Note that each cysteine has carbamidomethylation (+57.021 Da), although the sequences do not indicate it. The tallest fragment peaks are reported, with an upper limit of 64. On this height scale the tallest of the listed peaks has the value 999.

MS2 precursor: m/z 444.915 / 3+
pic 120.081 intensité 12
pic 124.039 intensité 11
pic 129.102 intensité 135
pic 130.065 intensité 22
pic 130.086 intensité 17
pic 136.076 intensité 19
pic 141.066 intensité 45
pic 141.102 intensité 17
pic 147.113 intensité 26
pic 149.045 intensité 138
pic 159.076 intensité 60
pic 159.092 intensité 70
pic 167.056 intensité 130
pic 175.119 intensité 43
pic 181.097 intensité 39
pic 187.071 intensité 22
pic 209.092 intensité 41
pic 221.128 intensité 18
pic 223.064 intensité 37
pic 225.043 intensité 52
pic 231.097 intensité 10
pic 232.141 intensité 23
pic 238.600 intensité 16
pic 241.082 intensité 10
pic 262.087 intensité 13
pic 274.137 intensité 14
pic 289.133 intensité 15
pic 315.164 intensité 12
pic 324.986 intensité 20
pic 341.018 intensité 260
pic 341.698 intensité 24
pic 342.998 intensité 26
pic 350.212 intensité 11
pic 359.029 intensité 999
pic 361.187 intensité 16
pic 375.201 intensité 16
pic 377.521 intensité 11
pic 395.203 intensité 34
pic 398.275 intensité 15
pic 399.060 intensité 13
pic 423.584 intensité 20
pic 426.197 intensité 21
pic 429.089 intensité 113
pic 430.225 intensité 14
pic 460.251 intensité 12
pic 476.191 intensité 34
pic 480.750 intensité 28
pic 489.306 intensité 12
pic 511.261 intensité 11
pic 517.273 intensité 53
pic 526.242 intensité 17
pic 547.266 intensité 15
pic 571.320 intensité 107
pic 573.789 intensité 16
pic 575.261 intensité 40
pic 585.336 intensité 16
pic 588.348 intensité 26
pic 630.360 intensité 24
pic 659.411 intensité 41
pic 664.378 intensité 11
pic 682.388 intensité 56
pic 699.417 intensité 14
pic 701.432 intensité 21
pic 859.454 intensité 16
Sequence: DRGM(ox)VVGIKVDK
P(correct): 0.90
Could also be: n/a
Chemical formula: C56H101N17O18S
Calculated monoisotopic mass: 1331.7231 Da
Cleavages seen: 5 of 11
Fragment matches: y1-H2O 129.102, y6 659.411, b5 575.261, b4 476.191, y1 147.113, parent-CH4SO(3+) 423.584, y1-NH3 130.086, b4(2+) 238.600, a5 547.266, y4 489.306, b5-CH4SO 511.261

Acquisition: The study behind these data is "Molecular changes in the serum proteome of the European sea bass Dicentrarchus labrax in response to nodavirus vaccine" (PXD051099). Sample origin: Dicentrarchus labrax. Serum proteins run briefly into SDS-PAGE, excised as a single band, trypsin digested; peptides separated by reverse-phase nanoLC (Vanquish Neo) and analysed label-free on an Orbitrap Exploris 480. Digestion of the proteins employed trypsin. The mass spectrometer used for acquisition was Orbitrap Exploris 480.